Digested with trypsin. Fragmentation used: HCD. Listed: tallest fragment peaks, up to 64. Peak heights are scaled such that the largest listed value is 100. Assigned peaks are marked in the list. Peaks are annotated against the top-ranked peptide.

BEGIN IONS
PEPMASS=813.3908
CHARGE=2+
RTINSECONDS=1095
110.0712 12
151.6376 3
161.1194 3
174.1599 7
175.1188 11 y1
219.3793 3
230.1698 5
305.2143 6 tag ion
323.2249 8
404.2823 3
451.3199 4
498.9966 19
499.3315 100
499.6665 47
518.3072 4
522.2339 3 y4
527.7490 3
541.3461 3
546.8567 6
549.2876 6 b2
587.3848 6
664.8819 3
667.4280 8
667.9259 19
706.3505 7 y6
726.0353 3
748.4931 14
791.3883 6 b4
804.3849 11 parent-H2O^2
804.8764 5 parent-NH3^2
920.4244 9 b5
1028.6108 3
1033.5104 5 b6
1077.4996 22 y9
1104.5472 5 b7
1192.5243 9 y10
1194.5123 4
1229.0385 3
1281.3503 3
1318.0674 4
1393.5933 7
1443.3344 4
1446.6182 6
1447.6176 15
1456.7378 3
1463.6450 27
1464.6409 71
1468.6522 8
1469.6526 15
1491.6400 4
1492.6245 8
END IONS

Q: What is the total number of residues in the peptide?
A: It contains 11 residues.

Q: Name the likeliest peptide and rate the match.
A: [+304.2071]-EDNQEIASMER
Match probability: 99%
Close rivals: none close

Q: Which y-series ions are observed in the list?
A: y1, y4, y6, y9 and y10.

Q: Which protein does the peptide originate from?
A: Intraflagellar transport protein 74 homolog (Ift74, Q8BKE9), residues 314 to 324.

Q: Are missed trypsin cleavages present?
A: None present.